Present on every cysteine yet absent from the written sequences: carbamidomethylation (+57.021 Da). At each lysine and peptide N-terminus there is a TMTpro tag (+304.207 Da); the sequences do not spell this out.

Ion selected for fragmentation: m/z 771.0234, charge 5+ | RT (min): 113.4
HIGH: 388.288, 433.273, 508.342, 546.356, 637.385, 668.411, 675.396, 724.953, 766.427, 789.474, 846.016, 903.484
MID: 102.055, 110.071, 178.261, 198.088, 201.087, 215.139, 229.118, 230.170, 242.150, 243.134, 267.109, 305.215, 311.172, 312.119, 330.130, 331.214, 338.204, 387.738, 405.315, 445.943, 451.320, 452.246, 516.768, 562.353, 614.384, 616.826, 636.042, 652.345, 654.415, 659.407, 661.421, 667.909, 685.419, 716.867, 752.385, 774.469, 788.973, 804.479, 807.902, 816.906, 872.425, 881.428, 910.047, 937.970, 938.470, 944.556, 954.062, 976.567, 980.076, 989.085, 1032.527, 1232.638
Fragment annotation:
  451.320 y1
  508.342 y2
  637.385 y3
  766.427 y4
  903.484 y5
  452.246 y5++
  1032.527 y6
  516.768 y6++
  1232.638 y8
  616.826 y8++
  652.345 y9++
  716.867 y10++
  752.385 y11++
  816.906 y12++
  881.428 y13++
  937.970 y14++
  433.273 b1
  546.356 b2
  675.396 b3
  774.469 b4
  668.411 b6++
  724.953 b7++
  789.474 b8++
  846.016 b9++
  910.047 b10++
  989.085 b12++
  807.902 y12-H2O++
  872.425 y13-H2O++
  659.407 b6-H2O++
  944.556 b11-H2O++
  980.076 b12-H2O++
  201.087 internal EA
  215.139 internal LE-CO
  229.118 internal EV
  242.150 internal LQ
  243.134 internal LE
  267.109 internal EH
  312.119 internal EEA-H2O
  330.130 internal EEA
  562.353 internal EK
  661.421 internal VEK
  804.479 internal EKLE
  102.055 immonium E
  110.071 immonium H
  305.215 cleaved tag
  938.470 y14++ iso1
Candidates, best first:
1) QLEVEKLELQSALEEAEASLEHEEGK [0.99]
Mods: only the fixed ones | Monoisotopic mass: 3850.0669 Da | Precursor error: +3.6 ppm | Share of listed intensity explained: 83% | Bonds covered: 22 of 25 | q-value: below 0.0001 | Source protein: Myosin-6 (Myh6, Q02566) | Location: 1534-1559 | Protein's organism: Mus musculus | Measured neutral mass: 3850.081 Da

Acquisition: Taxon: Mus musculus. The sample: material: heart. Peptides were produced with trypsin as the protease. Measured on Orbitrap Fusion Lumos (HCD).